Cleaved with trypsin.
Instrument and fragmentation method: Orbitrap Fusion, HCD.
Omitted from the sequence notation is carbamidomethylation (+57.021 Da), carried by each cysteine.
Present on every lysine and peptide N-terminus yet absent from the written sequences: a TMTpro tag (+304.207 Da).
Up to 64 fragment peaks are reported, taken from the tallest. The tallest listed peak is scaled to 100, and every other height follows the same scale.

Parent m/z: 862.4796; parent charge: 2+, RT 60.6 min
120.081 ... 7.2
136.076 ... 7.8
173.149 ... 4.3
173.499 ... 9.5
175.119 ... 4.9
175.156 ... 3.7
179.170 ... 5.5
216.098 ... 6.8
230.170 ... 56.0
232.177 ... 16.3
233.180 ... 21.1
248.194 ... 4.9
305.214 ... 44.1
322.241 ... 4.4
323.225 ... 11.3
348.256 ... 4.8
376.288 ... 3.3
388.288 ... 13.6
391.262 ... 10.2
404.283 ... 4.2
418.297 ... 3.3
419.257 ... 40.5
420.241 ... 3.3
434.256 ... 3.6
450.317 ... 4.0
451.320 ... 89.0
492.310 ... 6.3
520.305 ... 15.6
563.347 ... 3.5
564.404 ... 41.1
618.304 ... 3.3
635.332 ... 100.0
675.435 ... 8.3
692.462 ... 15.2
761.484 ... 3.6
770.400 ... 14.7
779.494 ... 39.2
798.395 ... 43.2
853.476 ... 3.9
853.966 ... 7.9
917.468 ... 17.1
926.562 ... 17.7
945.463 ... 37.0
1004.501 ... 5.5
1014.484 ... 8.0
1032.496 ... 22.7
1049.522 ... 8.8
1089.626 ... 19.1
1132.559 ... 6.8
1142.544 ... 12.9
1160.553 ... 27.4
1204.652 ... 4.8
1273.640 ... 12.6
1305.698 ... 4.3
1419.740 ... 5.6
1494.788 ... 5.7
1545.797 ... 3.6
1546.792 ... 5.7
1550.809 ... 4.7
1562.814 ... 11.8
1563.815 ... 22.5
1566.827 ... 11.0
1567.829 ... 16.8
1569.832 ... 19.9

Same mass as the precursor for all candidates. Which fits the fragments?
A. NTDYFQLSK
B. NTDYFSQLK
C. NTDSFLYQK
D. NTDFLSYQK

B (NTDYFSQLK).

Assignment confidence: 0.99
Marked peaks: 451.320 -> y1; 564.404 -> y2; 692.462 -> y3; 779.494 -> y4; 926.562 -> y5; 1089.626 -> y6; 1204.652 -> y7; 1305.698 -> y8; 419.257 -> b1; 520.305 -> b2; 635.332 -> b3; 798.395 -> b4; 945.463 -> b5; 1032.496 -> b6; 1160.553 -> b7; 1273.640 -> b8; 675.435 -> y3-NH3; 761.484 -> y4-H2O; 618.304 -> b3-NH3; 1014.484 -> b6-H2O; 1142.544 -> b7-H2O; 391.262 -> a1; 492.310 -> a2; 770.400 -> a4; 917.468 -> a5; 1004.501 -> a6; 1132.559 -> a7; 853.476 -> parent-H2O++; 853.966 -> parent-NH3++; 216.098 -> SQ internal; 120.081 -> imm F; 136.076 -> imm Y; 305.214 -> tag ion